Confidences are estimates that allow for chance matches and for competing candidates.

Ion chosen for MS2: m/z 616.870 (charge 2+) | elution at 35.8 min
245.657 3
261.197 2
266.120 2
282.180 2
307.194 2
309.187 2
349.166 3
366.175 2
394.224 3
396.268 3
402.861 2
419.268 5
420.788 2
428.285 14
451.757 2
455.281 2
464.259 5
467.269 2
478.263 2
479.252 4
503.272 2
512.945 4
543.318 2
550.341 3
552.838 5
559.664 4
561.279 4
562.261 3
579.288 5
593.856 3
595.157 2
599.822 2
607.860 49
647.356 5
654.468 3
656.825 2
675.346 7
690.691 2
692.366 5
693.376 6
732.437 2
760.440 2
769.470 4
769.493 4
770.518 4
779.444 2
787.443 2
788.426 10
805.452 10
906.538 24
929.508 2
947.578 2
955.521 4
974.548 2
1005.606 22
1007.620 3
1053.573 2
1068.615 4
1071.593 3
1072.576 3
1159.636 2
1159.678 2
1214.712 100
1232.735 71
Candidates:
1) QVVHDLLPALK - 50%
2) QVVHDLIPALK - 50%
These differ only by I and L, which have the same mass.
Observed mass: 1231.725 Da
Ions assigned under the best match:
245.657 3 none
261.197 2 none
266.120 2 none
282.180 2 internal LPA
307.194 2 none
309.187 2 b3-H2O
349.166 3 none
366.175 2 internal HDL
394.224 3 b7-H2O^2
396.268 3 none
402.861 2 none
419.268 5 none
420.788 2 none
428.285 14 y4
451.757 2 b8^2
455.281 2 none
464.259 5 b4
467.269 2 none
478.263 2 b9-H2O^2
479.252 4 none
503.272 2 none
512.945 4 none
543.318 2 none
550.341 3 none
552.838 5 y10^2
559.664 4 none
561.279 4 b5-H2O
562.261 3 b5-NH3
579.288 5 b5
593.856 3 none
595.157 2 none
599.822 2 none
607.860 49 precursor-H2O^2
647.356 5 none
654.468 3 none
656.825 2 none
675.346 7 b6-NH3
690.691 2 none
692.366 5 b6
693.376 6 none
732.437 2 none
760.440 2 none
769.470 4 none
769.493 4 none
770.518 4 none
779.444 2 none
787.443 2 b7-H2O
788.426 10 b7-NH3
805.452 10 b7
906.538 24 y8
929.508 2 none
947.578 2 none
955.521 4 b9-H2O
974.548 2 none
1005.606 22 y9
1007.620 3 none
1053.573 2 none
1068.615 4 b10-H2O
1071.593 3 none
1072.576 3 none
1159.636 2 none
1159.678 2 none
1214.712 100 none
1232.735 71 precursor

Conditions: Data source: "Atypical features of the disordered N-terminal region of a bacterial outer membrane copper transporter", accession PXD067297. The sample is from Caulobacter vibrioides NA1000. Experimental condition: strain: NA1000; medium: PYE. For digestion, trypsin was used. Which instrument? timsTOF Pro.